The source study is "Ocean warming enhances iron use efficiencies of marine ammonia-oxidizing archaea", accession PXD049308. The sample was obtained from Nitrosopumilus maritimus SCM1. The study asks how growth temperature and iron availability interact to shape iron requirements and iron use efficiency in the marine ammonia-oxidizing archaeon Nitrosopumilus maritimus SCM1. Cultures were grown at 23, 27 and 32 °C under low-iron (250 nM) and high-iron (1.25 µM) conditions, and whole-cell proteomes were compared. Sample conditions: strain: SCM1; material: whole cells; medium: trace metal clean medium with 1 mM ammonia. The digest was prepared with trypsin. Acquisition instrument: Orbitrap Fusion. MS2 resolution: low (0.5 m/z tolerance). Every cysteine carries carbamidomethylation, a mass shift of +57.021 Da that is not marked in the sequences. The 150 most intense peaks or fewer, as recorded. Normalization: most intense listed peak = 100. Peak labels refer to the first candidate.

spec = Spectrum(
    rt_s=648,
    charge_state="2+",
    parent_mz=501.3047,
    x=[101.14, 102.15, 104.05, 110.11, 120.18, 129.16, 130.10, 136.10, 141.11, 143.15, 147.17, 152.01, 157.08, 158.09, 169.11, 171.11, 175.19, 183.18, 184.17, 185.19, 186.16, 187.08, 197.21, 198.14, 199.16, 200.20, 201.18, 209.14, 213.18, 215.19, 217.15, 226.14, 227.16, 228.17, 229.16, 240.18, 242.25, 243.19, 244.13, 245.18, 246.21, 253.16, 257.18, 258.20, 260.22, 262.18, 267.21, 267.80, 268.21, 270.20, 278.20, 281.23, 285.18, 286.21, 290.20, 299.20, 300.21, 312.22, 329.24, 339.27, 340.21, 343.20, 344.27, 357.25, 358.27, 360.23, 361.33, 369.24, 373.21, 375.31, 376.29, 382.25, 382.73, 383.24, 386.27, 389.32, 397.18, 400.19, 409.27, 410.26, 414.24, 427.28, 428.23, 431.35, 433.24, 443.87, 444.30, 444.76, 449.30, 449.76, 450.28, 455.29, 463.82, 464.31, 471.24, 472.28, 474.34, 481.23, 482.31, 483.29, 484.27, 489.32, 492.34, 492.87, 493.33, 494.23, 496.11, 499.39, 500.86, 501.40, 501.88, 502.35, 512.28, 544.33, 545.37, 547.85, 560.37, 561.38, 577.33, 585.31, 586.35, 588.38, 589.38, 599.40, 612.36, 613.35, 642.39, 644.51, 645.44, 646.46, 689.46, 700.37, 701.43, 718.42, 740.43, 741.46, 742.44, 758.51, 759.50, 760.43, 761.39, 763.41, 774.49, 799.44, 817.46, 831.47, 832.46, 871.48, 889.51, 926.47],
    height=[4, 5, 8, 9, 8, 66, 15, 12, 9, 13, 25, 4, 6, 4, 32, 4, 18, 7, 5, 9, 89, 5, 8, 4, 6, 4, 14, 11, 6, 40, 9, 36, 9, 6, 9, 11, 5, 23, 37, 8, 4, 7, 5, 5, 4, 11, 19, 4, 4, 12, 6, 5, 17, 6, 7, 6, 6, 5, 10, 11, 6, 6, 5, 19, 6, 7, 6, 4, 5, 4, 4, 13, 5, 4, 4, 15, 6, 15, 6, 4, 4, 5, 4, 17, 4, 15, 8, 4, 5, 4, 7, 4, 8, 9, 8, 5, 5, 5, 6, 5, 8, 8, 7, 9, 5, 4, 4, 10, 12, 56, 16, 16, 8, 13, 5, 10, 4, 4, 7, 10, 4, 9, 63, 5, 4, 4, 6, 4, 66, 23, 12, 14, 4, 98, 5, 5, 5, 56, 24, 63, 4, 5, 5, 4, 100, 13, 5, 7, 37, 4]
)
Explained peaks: 147.17 is y1 | 360.23 is y3 | 431.35 is y4 | 544.33 is y5 | 645.44 is y6 | 758.51 is y7 | 443.87 is y8^2 | 244.13 is b2 | 357.25 is b3 | 642.39 is b6 | 129.16 is y1-18 | 229.16 is y2-17 | 343.20 is y3-17 | 414.24 is y4-17 | 741.46 is y7-17 | 226.14 is b2-18 | 339.27 is b3-18 | 329.24 is a3 | 358.27 is b3 iso1 | 545.37 is y5 iso1 | 646.46 is y6 iso1 | 759.50 is y7 iso1
Rank 1: DKITLANVK
Conf.: 99%
Modifications: none; Mass error: +3.1 ppm; Share of listed intensity explained: 25%; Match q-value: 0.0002; Measured neutral mass: 1000.595 Da